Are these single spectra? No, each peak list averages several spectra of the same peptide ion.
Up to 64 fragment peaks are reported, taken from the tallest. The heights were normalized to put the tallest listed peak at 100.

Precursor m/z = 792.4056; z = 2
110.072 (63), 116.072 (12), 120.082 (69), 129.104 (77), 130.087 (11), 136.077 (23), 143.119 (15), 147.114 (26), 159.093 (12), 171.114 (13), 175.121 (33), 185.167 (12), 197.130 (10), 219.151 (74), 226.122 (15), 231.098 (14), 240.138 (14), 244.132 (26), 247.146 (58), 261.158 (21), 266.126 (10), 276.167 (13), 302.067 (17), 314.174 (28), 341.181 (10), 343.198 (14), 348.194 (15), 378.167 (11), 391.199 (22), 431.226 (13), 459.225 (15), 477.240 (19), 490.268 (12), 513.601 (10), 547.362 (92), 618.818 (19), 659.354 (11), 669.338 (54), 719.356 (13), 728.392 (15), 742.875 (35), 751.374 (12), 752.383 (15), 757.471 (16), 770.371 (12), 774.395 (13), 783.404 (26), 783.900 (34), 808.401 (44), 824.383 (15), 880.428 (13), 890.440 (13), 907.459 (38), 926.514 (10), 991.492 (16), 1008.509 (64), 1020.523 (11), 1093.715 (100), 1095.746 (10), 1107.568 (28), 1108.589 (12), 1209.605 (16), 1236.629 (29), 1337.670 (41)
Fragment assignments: 751.374 (y(7)); 808.401 (y(8)); 907.459 (y(9)); 1008.509 (y(10)); 1107.568 (y(11)); 1236.629 (y(12)); 618.818 (y(12)^2+); 1337.670 (y(13)); 669.338 (y(13)^2+); 742.875 (y(14)^2+); 247.146 (b(2)); 348.194 (b(3)); 477.240 (b(4)); 991.492 (y(10)-NH3); 459.225 (b(4)-H2O); 659.354 (b(6)-H2O); 219.151 (a(2)); 783.404 (p-H2O^2+); 783.900 (p-NH3^2+); 231.098 (int(TE)); 378.167 (int(FTE)); 120.082 (immonium F); 1108.589 (y(11) isotope)
Top candidate: VFTEVTVGGPLSNNK plus a sodium ion in place of a proton (+21.982 Da), site not determined
Confidence in the match: secure, 99%
Organism: Escherichia coli

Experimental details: Sample: Escherichia coli. Method used for fragmentation: HCD.